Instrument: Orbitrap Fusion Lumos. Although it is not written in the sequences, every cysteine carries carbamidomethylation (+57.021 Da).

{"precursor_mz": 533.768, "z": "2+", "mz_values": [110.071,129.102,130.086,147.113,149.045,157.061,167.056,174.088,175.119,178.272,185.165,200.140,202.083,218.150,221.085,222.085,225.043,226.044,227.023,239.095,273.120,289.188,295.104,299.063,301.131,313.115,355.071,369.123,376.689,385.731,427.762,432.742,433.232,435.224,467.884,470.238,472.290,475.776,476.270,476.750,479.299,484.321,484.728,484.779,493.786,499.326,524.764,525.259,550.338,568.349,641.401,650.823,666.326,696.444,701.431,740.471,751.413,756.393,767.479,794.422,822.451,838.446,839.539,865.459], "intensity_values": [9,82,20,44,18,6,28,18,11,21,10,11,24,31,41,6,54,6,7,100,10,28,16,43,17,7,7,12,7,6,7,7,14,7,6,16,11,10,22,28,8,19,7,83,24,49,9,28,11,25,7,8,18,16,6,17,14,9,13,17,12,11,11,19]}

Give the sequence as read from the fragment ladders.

Since the precursor at m/z 533.768 has charge 2+, its neutral mass is 1065.521 Da.

Start at 19.018 (water plus a proton) and follow the y series from the C-terminus:
y1 147.113: +128.095 = K
y2 218.150: +71.037 = A
y3 289.188: +71.038 = A
y5 499.326: +210.138 = a mass that would fit L/I + P
y6 666.326: +167.000 = S(+79.97)
y7 794.422: +128.096 = K
y8 865.459: +71.037 = A
Last y ion to MH+: 201.07 = a mass that would fit N + S

b series (read from the N-terminus; start 1.007, a proton):
b2 202.083: +201.076 = a mass that would fit N + S
b3 273.120: +71.037 = A

Putting the steps together: <201.076>AKS[Phospho]<210.138>AAK. This is not a full sequence.

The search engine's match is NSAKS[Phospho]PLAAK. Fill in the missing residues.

201.076: NS, 201.075 by calculation
210.138: PL, 210.137 by calculation
Its calculated mass is 1065.522 Da, and the precursor gives 1065.521.

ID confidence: 0.99
Annotation:
147.113	y1+
218.150	y2+
289.188	y3+
499.326	y5+
666.326	y6+
794.422	y7+
865.459	y8+
433.232	y8++
476.750	y9++
202.083	b2+
273.120	b3+
129.102	y1-H2O+
130.086	y1-NH3+
200.140	y2-H2O+
568.349	y6-H3PO4+
696.444	y7-H3PO4+
767.479	y8-H3PO4+
427.762	y9-H3PO4++
470.238	b5-H3PO4+
751.413	b8-H3PO4+
822.451	b9-H3PO4+
174.088	a2+
484.779	p-H3PO4++
524.764	p-H2O++
525.259	p-NH3++